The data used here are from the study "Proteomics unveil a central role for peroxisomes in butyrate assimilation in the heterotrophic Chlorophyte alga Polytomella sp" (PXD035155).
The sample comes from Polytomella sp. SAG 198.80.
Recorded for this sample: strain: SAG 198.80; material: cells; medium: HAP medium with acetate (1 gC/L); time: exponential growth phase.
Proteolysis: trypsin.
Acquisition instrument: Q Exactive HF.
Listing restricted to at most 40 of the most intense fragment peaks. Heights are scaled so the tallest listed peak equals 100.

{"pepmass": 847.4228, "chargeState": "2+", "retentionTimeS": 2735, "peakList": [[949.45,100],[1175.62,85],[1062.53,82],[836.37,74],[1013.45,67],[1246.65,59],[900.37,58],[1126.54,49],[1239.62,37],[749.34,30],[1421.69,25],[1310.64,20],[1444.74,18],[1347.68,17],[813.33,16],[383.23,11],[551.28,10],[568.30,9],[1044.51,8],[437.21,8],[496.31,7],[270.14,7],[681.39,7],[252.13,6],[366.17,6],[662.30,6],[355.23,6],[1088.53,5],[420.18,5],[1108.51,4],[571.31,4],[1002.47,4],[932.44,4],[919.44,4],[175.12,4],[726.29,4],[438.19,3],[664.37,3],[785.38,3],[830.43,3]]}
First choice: ANPTALLLSSC(cam)MM(ox)LR
Confidence: tentative, 55%
Could also be: ANPTALLLSSC(cam)M(ox)MLR [tentative, 40%]
The fragments leave the site open.
From protein: Isopropylmalate dehydrogenase-like domain-containing protein (PPAR00522_LOCUS17778, A0A7S0VFD1)
Position in protein: 299-313
Precursor neutral mass: 1692.831 Da
Fragment ions (best match):
ion	m/z
y1	175.12
internal PTA-H2O	252.13
internal PTA	270.14
b4-H2O	366.17
internal PTAL	383.23
b5-H2O	437.21
b5-NH3	438.19
internal PTALL	496.31
b6-NH3	551.28
b6	568.30
y5-CH4SO	662.30
b7-NH3	664.37
b7	681.39
y5	726.29
y6-CH4SO	749.34
y6	813.33
y7-CH4SO	836.37
y7	900.37
y8-CH4SO	949.45
y8	1013.45
y9-CH4SO	1062.53
y9-H2O	1108.51
y9	1126.54
y10-CH4SO	1175.62
y10	1239.62
y11-CH4SO	1246.65
y11	1310.64